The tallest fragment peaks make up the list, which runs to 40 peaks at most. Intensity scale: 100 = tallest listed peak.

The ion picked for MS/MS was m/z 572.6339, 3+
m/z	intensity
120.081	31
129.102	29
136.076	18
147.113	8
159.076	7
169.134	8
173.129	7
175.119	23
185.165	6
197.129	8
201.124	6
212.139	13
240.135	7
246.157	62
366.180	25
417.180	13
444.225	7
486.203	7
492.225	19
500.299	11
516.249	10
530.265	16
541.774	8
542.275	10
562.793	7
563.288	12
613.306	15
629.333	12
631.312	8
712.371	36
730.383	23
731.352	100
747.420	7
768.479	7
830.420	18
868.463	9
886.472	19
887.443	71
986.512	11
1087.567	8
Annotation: y7 (731.352); y9 (887.443); y2 (246.157); b7-H2O (712.371); y7++ (366.180); b7 (730.383); y1 (175.119); y4 (492.225); b9 (886.472); y8 (830.420); int PTM[+15.9949]AL (530.265); int PTM[+15.9949]A (417.180); b6 (629.333); y10 (986.512); b5 (516.249); b9-H2O (868.463); int PTM[+15.9949]ALT (631.312); b2 (197.129); a2 (169.134); y11 (1087.567); y9++ (444.225); int VGT[-18.0106] (240.135); int TV-CO (173.129); int TV (201.124)
Candidates:
- VPTM[+15.9949]ALTVGVGT[-18.0106]VMDAR (prob. 85%)
Modified residues: oxidation on M4 and dehydration on T12
Explained intensity: 73%
Bonds covered: 10 of 16
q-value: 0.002
Order not fixed by the main ion series: V1-P2, T3-A5, G11-V13, M14-D15

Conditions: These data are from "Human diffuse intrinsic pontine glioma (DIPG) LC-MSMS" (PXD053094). Sample source (organism): Homo sapiens. Sample conditions: material: anti-Flag immunoprecipitate from whole-cell lysate; extract: Flag affinity pull-down, SDS-PAGE gel bands. The peptides come from proteins digested with trypsin. Run on Q Exactive HF, fragmented with HCD.